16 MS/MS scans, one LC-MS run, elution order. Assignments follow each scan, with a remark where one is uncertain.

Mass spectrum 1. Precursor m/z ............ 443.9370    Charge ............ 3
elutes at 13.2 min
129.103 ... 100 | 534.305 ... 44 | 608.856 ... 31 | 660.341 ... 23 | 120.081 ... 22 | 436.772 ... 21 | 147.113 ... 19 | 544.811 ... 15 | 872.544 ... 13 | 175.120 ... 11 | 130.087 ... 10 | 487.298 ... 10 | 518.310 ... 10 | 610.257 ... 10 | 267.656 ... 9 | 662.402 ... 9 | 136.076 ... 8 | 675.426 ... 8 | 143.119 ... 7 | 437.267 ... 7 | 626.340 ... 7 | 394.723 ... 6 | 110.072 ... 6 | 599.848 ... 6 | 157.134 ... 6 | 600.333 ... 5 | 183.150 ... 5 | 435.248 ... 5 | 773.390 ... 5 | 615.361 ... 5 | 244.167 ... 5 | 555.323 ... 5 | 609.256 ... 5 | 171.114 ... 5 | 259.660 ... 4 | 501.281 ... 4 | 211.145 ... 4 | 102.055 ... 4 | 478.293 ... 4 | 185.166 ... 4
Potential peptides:
* IKDTPIKP(+15.99)VFR, probability 0.60
* IKDTPLKP(+15.99)VFR, probability 0.10
* something unlisted, probability 0.30
The I/L forms fit the peaks equally well.
Matched peaks (best match):
534.305 → y4
608.856 → y10²⁺
120.081 → imm. F
436.772 → y7²⁺
544.811 → y9²⁺
872.544 → y7
175.120 → y1
487.298 → y8²⁺
267.656 → y4²⁺
662.402 → y5
599.848 → y10-H2O²⁺
183.150 → int PI-CO
211.145 → int PI
478.293 → y8-H2O²⁺

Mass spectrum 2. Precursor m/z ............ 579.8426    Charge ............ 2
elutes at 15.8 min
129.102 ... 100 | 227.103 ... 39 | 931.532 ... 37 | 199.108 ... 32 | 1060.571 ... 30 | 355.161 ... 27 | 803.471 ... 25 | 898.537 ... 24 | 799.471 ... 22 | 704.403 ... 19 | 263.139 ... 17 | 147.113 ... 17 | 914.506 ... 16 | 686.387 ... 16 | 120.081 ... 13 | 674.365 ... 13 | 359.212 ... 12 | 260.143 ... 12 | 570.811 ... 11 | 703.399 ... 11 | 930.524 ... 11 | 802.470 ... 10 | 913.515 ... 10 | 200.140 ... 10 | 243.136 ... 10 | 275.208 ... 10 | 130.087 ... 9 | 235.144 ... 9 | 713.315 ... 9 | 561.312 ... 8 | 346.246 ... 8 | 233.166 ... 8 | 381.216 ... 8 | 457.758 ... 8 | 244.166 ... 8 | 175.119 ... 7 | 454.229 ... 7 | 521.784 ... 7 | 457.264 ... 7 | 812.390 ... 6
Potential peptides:
* MKVIAINGSPK picked at isotope +1, probability 0.99
Matched peaks:
129.102 → y1-H2O
898.537 → y9
799.471 → y8
147.113 → y1
686.387 → y7
359.212 → b3
260.143 → b2
130.087 → y1-NH3
457.758 → b9²⁺
244.166 → y2

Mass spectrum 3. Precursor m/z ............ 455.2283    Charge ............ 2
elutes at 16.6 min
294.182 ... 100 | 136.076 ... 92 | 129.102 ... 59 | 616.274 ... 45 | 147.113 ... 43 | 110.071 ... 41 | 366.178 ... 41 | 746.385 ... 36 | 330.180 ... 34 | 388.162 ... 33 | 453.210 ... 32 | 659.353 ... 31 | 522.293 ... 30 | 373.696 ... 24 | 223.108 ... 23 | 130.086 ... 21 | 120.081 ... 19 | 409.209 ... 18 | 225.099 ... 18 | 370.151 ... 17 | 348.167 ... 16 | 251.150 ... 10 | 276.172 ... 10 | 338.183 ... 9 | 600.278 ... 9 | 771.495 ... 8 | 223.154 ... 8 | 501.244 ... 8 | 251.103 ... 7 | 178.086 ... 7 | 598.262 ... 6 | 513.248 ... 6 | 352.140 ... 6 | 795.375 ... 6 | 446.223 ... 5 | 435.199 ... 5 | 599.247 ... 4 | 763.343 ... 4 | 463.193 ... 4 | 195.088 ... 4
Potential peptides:
* YSHIDFK, probability 0.99
Matched peaks:
294.182 → y2
136.076 → imm. Y
129.102 → y1-H2O
616.274 → b5
147.113 → y1
110.071 → imm. H
366.178 → int HID
746.385 → y6
330.180 → y5²⁺
388.162 → b3
453.210 → int SHID
659.353 → y5
522.293 → y4
373.696 → y6²⁺
223.108 → a2
130.086 → y1-NH3
120.081 → imm. F
409.209 → y3
225.099 → int SH
370.151 → b3-H2O
251.150 → int HI
276.172 → y2-H2O
338.183 → int SHI
223.154 → int HI-CO
501.244 → b4
251.103 → b2
598.262 → b5-H2O
513.248 → int HIDF
446.223 → parent-H2O²⁺
763.343 → b6

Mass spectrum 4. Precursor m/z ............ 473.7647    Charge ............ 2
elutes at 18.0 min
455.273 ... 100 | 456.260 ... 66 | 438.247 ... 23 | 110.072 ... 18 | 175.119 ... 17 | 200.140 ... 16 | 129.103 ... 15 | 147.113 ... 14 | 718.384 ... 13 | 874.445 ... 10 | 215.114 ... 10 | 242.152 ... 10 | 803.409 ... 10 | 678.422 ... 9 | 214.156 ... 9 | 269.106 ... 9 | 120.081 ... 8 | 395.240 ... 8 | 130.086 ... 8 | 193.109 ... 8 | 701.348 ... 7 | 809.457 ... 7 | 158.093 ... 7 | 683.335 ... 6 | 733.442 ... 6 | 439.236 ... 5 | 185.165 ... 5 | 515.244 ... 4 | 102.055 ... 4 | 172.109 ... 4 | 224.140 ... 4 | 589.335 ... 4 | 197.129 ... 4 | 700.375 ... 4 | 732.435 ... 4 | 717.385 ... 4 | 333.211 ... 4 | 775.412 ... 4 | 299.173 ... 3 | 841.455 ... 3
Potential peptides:
* HMVFVSVK, probability 0.99
Matched peaks:
110.072 → imm. H
129.103 → y1-H2O
147.113 → y1
678.422 → y6
269.106 → b2
120.081 → imm. F
130.086 → y1-NH3
701.348 → b6
809.457 → y7
683.335 → b6-H2O
515.244 → b4
333.211 → y3

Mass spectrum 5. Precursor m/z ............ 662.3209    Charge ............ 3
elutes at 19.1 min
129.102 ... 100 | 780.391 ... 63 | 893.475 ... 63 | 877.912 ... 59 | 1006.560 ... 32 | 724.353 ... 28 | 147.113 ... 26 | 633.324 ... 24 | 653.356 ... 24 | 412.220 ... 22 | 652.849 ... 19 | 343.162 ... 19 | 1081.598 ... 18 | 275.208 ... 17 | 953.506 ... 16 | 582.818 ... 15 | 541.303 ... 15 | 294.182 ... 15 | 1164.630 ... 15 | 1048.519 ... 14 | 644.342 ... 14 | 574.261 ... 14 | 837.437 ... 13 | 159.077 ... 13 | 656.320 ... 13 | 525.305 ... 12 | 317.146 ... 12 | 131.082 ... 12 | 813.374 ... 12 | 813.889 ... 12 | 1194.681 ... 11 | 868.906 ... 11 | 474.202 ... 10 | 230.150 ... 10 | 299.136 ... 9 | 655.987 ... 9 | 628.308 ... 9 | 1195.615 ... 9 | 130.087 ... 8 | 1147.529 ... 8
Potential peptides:
* TKETREDGTEISDEVFK picked at isotope +1, probability 0.90
Matched peaks:
129.102 → y1-H2O
877.912 → y15²⁺
724.353 → y6
147.113 → y1
294.182 → y2
574.261 → b10²⁺
837.437 → y7
656.320 → parent-NH3³⁺
868.906 → y15-H2O²⁺
230.150 → b2
655.987 → parent-H2O³⁺
628.308 → y16³⁺
130.087 → y1-NH3
1147.529 → b10

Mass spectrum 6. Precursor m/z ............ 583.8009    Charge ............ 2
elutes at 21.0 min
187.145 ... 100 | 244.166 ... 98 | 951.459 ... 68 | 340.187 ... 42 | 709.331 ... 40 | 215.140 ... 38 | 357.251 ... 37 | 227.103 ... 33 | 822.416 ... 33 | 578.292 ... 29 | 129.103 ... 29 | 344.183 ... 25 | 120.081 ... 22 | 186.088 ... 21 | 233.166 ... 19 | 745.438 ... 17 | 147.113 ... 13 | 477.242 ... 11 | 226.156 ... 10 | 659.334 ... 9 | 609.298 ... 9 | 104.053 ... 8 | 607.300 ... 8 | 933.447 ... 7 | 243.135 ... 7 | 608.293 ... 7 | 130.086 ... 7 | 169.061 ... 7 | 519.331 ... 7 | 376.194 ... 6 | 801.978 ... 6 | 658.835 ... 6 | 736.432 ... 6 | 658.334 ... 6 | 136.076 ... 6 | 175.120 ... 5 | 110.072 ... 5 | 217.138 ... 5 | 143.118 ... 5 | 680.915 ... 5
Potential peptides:
* TIELMTTSNR picked at isotope +1, probability 0.99
Matched peaks:
187.145 → a2
951.459 → y8
709.331 → y6
215.140 → b2
822.416 → y7
578.292 → y5
344.183 → b3
477.242 → y4
104.053 → imm. M
933.447 → y8-H2O
243.135 → int IE
376.194 → y3
175.120 → y1

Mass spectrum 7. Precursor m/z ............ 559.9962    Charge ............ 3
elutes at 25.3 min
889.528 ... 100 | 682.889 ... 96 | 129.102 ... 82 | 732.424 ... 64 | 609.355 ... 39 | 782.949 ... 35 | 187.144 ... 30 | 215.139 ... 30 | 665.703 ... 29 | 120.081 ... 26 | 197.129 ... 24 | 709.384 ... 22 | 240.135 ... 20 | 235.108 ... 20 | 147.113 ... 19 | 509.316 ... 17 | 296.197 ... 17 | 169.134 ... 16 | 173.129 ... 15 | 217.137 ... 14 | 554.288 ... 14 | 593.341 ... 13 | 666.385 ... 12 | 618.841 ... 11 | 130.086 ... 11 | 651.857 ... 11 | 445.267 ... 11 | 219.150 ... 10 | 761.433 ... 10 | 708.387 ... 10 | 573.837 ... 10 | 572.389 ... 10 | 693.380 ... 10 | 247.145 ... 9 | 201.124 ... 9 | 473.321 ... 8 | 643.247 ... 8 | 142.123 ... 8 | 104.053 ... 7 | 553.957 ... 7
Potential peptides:
* ITVFAEKP(+15.99)GFVIGRK, probability 0.70
* something unlisted, probability 0.30
Matched peaks:
889.528 → y8
682.889 → y12²⁺
129.102 → y1-H2O
732.424 → y13²⁺
609.355 → y11²⁺
782.949 → y14²⁺
187.144 → a2
215.139 → b2
120.081 → imm. F
197.129 → b2-H2O
147.113 → y1
509.316 → y9²⁺
296.197 → b3-H2O
173.129 → int TV-CO
130.086 → y1-NH3
445.267 → y8²⁺
219.150 → int VF-CO
573.837 → y10²⁺
572.389 → y5
247.145 → int VF
201.124 → int TV
473.321 → y4

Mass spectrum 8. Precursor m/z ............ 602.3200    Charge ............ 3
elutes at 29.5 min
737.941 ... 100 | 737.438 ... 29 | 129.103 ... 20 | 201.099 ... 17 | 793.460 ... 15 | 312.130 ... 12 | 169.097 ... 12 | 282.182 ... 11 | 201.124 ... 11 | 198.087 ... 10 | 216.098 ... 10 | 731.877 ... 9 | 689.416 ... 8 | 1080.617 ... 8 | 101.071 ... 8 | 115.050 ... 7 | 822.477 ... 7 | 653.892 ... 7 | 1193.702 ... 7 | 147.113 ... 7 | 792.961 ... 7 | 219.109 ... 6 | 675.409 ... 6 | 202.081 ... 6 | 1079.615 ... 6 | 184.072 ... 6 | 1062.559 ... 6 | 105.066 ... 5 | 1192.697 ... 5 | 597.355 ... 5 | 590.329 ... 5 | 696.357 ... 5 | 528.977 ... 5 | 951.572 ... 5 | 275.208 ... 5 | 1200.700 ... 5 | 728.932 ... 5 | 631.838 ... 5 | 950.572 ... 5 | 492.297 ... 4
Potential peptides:
* EVIAESLGIEKEDLMK picked at isotope +1, probability 0.90
Matched peaks:
129.103 → y1-H2O
201.124 → a2
731.877 → y13²⁺
147.113 → y1
1062.559 → y9
696.357 → y12²⁺
631.838 → y11²⁺

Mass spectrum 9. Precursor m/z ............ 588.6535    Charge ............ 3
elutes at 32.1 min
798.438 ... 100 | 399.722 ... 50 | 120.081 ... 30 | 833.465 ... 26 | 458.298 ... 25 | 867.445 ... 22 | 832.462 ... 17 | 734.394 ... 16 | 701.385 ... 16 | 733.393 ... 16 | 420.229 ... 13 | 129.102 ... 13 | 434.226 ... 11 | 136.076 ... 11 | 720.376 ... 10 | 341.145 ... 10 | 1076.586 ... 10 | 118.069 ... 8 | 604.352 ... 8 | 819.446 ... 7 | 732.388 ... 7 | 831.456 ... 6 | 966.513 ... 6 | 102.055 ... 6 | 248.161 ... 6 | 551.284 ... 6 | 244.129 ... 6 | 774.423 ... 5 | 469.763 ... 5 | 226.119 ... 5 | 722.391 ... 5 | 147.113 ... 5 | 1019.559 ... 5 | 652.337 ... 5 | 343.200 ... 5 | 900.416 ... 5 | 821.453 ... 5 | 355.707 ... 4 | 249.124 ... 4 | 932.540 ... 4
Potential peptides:
* MK(+14.02)FGIEFVPNEPITK, probability 0.60
* MKFGIE(+14.02)FVPNEPITK, probability 0.25
* something unlisted, probability 0.15
Positional isomers that this scan does not fully resolve.
Matched peaks (best match):
798.438 → y7
399.722 → y7²⁺
120.081 → imm. F
458.298 → y4
867.445 → b7
701.385 → y6
129.102 → y1-H2O
434.226 → b7²⁺
720.376 → b6
341.145 → int PNE
966.513 → b8
102.055 → imm. E
248.161 → y2
551.284 → int PNEPI
147.113 → y1

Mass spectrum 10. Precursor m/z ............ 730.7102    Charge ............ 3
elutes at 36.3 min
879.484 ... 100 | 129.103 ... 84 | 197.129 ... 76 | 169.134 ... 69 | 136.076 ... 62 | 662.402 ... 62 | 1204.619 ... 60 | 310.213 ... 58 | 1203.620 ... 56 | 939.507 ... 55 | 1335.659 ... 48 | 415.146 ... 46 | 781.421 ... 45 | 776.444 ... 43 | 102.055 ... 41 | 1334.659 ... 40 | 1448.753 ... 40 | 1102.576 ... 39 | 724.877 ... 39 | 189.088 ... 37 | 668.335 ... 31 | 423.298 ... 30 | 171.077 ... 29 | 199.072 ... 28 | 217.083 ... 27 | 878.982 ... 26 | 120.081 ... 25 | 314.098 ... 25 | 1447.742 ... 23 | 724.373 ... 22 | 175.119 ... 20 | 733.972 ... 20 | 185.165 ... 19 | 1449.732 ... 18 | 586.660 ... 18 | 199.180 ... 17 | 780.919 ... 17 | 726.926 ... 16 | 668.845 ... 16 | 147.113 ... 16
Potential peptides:
* ESDTPVILMTYYNPVYKR picked at isotope +1, probability 0.99
Matched peaks:
879.484 → y14²⁺+i
197.129 → int PV
169.134 → int PV-CO
136.076 → imm. Y
662.402 → y5
1204.619 → y9+i
310.213 → int PVI
1203.620 → y9
939.507 → y7
1335.659 → y10+i
415.146 → b4-H2O
781.421 → y12²⁺+i
776.444 → y6
102.055 → a1
1334.659 → y10
1448.753 → y11+i
1102.576 → y8
724.877 → y11²⁺+i
189.088 → a2
423.298 → int PVIL
199.072 → b2-H2O
217.083 → b2
878.982 → y14²⁺
314.098 → b3-H2O
1447.742 → y11
724.373 → y11²⁺
175.119 → y1
780.919 → y12²⁺

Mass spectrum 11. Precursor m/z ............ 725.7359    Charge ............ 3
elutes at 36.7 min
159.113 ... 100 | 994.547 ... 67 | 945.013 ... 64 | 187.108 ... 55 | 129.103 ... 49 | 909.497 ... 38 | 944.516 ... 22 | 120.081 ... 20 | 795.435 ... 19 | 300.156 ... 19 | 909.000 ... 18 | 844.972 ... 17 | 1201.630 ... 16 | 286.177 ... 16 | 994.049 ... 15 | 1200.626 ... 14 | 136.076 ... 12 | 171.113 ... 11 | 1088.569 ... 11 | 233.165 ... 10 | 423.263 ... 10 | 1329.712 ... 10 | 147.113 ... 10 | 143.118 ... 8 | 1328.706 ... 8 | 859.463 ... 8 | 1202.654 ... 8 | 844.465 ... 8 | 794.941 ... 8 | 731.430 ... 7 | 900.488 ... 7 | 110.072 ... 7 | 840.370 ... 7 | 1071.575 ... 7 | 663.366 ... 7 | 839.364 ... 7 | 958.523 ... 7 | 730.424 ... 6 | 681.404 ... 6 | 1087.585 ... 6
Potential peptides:
* SVVAEVFLKEEYVEKYLK picked at isotope +2, probability 0.99
Matched peaks:
159.113 → a2
994.547 → y16²⁺+i
945.013 → y15²⁺+i
187.108 → b2
129.103 → y1-H2O
909.497 → y14²⁺+i
944.516 → y15²⁺
120.081 → imm. F
300.156 → int VAE
909.000 → y14²⁺
844.972 → y13²⁺+i
1201.630 → y9+i
286.177 → b3
994.049 → y16²⁺
1200.626 → y9
136.076 → imm. Y
171.113 → int VA
423.263 → y3
1329.712 → y10+i
147.113 → y1
143.118 → int VA-CO
1328.706 → y10
844.465 → y13²⁺
794.941 → y12²⁺
900.488 → y14-NH3²⁺
1071.575 → y8
663.366 → y5-NH3

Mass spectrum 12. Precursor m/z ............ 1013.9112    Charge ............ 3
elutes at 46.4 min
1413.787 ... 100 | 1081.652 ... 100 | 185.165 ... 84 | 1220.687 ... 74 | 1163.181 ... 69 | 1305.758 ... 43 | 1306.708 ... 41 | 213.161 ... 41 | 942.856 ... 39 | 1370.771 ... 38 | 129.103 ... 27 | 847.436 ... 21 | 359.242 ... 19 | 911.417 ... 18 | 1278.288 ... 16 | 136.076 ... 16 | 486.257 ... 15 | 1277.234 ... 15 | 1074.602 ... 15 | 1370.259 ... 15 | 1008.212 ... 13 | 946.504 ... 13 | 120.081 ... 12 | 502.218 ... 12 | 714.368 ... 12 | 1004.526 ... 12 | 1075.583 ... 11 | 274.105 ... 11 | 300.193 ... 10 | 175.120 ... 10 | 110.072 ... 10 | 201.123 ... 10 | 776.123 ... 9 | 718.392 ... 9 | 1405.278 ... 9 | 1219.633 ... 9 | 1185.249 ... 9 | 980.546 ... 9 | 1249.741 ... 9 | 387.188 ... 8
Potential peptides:
* VISEGIDYPILRPLIGLDKVEIMDIAR picked at isotope +1, probability 0.99
Matched peaks:
1413.787 → y25²⁺
1081.652 → y19²⁺
185.165 → a2
1220.687 → y21²⁺
1163.181 → y20²⁺
1305.758 → y23²⁺
213.161 → b2
942.856 → y25³⁺
1370.771 → y24²⁺+i
847.436 → y7
359.242 → y3
136.076 → imm. Y
486.257 → b5
1277.234 → y22²⁺
1074.602 → y9
1370.259 → y24²⁺
946.504 → y8
714.368 → b7
274.105 → int SEG
300.193 → b3
175.120 → y1
201.123 → int IS
718.392 → y6
1405.278 → y25-NH3²⁺
980.546 → y26³⁺
387.188 → int ISEG

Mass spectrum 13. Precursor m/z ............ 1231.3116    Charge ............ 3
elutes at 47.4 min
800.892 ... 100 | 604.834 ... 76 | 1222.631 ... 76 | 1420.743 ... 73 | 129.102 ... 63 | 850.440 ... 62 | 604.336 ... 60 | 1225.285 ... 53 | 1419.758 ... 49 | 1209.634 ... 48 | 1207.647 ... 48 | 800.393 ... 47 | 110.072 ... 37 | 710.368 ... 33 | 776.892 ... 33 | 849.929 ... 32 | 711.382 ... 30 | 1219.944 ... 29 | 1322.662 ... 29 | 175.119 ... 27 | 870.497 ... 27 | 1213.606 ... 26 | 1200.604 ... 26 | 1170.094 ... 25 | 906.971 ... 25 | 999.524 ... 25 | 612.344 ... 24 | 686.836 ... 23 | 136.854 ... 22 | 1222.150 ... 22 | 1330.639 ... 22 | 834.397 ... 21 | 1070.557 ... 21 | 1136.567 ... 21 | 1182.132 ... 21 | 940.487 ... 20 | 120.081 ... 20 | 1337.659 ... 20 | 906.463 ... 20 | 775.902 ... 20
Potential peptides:
* IGDITEKIEEENIDVLVLDMPDPWNVVEHAKK picked at isotope +3, probability 0.90
Matched peaks:
800.892 → b14²⁺+i
604.834 → y10²⁺+i
129.102 → y1-H2O
604.336 → y10²⁺
1419.758 → y12
1207.647 → y10
800.393 → b14²⁺
110.072 → imm. H
710.368 → y12²⁺
849.929 → b15²⁺
1322.662 → y11
870.497 → b8
906.971 → b16²⁺+i
999.524 → b9
612.344 → y5
906.463 → b16²⁺
775.902 → y13²⁺

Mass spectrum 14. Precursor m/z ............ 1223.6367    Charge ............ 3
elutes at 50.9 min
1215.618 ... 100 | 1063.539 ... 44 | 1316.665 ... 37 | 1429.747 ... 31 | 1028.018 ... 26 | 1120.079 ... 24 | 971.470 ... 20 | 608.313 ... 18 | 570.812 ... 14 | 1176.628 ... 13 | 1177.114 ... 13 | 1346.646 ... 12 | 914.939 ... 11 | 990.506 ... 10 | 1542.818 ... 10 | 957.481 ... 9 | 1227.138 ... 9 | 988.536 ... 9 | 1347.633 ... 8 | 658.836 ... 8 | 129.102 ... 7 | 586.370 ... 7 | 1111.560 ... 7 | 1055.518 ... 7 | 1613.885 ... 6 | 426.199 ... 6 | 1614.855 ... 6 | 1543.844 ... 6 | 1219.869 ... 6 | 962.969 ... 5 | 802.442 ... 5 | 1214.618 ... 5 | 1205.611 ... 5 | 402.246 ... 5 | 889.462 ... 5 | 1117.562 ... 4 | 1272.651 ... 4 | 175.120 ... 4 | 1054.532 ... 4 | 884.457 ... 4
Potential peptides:
* YKHAFELVENDPNVDGLLAILTPQGMTDALGVAR picked at isotope +1, probability 0.90
Matched peaks:
1215.618 → y12
1063.539 → b19²⁺
1316.665 → y13
1429.747 → y14
1028.018 → b18²⁺
1120.079 → b20²⁺
971.470 → b17²⁺
608.313 → y12²⁺
1176.628 → b21²⁺
1346.646 → b11
914.939 → b16²⁺
990.506 → y10
1542.818 → y15
1227.138 → b22²⁺
988.536 → b8
658.836 → y13²⁺
586.370 → y6
1111.560 → b20-NH3²⁺
1613.885 → y16
426.199 → int DPNV
962.969 → b17-NH3²⁺
802.442 → y8
402.246 → y4
889.462 → b7
1117.562 → b9
175.120 → y1
1054.532 → b19-H2O²⁺

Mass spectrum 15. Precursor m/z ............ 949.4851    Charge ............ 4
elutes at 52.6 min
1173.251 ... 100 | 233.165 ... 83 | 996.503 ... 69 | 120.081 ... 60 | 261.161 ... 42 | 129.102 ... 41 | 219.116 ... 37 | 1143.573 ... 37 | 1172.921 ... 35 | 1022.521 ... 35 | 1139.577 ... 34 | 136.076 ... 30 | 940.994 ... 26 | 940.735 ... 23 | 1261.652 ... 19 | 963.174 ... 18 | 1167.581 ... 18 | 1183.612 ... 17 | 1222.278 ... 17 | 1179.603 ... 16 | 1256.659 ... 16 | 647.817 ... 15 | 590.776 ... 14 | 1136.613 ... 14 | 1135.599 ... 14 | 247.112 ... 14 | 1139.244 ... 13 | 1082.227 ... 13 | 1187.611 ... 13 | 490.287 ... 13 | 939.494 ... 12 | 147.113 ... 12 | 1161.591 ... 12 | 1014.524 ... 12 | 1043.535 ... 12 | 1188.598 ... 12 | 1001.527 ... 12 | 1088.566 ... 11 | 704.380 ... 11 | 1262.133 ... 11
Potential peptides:
* M(+15.99)VSAANHPNIELITFAEIKNIDGYIGNFDVTLEK picked at isotope +2, probability 0.25
* M(+15.99)VSAAN(+0.98)HPNIELITFAEIKNIDGYIGNFDVTLEK picked at isotope +1, probability 0.25
* M(+15.99)VSAANHPNIELITFAEIKN(+0.98)IDGYIGNFDVTLEK picked at isotope +1, probability 0.20
* M(+15.99)VSAANHPN(+0.98)IELITFAEIKNIDGYIGNFDVTLEK picked at isotope +1, probability 0.15
* something unlisted, probability 0.15
The 1 Da shift has two readings: isotope or deamidation.
Matched peaks (best match):
1173.251 → b32³⁺
120.081 → imm. F
129.102 → y1-H2O
219.116 → a2
1143.573 → y20²⁺
1022.521 → y9
136.076 → imm. Y
590.776 → b11²⁺
1135.599 → y10
247.112 → b2
490.287 → y4
147.113 → y1
704.380 → y6

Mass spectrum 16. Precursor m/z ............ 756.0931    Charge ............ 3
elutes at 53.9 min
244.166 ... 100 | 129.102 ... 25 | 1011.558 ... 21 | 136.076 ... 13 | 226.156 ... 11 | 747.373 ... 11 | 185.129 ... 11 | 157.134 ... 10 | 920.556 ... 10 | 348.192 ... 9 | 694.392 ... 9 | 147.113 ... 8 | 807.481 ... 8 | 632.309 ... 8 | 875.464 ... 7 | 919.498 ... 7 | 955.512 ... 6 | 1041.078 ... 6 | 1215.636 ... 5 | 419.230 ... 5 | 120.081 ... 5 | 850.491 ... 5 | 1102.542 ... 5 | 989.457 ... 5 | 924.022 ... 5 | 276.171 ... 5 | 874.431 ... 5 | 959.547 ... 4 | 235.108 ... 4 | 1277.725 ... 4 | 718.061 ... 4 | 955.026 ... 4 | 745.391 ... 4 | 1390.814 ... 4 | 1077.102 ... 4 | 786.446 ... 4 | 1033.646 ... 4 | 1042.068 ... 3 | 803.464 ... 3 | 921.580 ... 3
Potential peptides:
* IAYAFKLLLDELKSMGIDPK picked at isotope +1, probability 0.99
Matched peaks:
244.166 → y2
129.102 → y1-H2O
1011.558 → b18²⁺
136.076 → imm. Y
226.156 → y2-H2O
747.373 → y7
185.129 → b2
157.134 → a2
920.556 → b8
348.192 → b3
694.392 → b6
147.113 → y1
807.481 → b7
875.464 → y8
1041.078 → y18²⁺
419.230 → b4
120.081 → imm. F
850.491 → y15²⁺
924.022 → y16²⁺
276.171 → int FK
959.547 → y17²⁺
235.108 → int AY
1277.725 → b11
718.061 → y19³⁺
1390.814 → b12
786.446 → y14²⁺
1033.646 → b9
803.464 → b14²⁺

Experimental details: The study's record names Nitratidesulfovibrio vulgaris str. Hildenborough and Methanococcus maripaludis S2. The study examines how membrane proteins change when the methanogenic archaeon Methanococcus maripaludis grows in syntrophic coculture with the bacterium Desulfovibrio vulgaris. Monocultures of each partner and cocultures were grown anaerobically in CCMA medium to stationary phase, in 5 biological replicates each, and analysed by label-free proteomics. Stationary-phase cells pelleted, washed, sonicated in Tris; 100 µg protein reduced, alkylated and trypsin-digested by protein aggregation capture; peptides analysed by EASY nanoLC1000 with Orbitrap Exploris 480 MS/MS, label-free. Sample details: treatment: monoculture; material: whole cells; medium: CCMA medium, anaerobic, 37 °C; time: stationary phase. Protease used: trypsin. Measured on Orbitrap Exploris 480 (HCD).